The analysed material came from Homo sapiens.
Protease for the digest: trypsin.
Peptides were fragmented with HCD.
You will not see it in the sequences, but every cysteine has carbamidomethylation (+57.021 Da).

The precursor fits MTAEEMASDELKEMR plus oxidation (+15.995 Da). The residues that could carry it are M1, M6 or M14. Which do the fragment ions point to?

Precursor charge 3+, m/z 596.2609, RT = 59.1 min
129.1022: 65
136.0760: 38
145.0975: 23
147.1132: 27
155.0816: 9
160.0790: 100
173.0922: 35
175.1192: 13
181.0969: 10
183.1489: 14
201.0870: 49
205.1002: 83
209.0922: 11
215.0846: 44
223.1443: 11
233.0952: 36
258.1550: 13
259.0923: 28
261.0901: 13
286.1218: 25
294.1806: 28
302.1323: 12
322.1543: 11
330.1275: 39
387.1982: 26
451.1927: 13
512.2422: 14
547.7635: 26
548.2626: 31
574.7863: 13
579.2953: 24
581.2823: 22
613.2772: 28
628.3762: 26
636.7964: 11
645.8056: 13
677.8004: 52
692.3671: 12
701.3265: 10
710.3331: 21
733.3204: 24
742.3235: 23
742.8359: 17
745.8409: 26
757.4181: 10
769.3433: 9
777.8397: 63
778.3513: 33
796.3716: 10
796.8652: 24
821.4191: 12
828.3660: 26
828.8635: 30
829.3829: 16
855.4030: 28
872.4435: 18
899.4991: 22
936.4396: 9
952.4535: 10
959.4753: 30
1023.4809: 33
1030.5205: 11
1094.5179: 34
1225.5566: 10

Modification at M14 explains y9²⁺ at 547.7635, y8 at 1023.4809 and y9 at 1094.5179; modification at M6 does not. M14 fits b2 at 233.0952, y11²⁺ at 677.8004 and y13²⁺ at 777.8397; the alternative, M1, fails to. The site is M14, and the peptide is written MTAEEMASDELKEM[Oxidation]R.

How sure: 0.99
Annotated peaks:
y1 175.12
y2 322.15
y3 451.19
y4 579.30
y5 692.37
y6 821.42
y7 936.44
y8 1023.48
y8²⁺ 512.24
y9 1094.52
y9²⁺ 547.76
y10 1225.56
y10²⁺ 613.28
y11²⁺ 677.80
y12²⁺ 742.32
y13²⁺ 777.84
y14²⁺ 828.37
b2 233.10
b13²⁺ 733.32
y2-CH4SO 258.16
y3-CH4SO 387.20
y5-CH4SO 628.38
y6-CH4SO 757.42
y7-CH4SO 872.44
y8-CH4SO 959.48
y9-CH4SO 1030.52
y10-CH4SO²⁺ 581.28
y11-CH4SO²⁺ 645.81
y13-CH4SO²⁺ 745.84
y13-NH3²⁺ 769.34
y14-CH4SO²⁺ 796.37
b2-H2O 215.08
b3-H2O 286.12
a2 205.10
internal-TAE 302.13
internal-AEE 330.13
y9²⁺ isotope 548.26
y14²⁺ isotope 828.86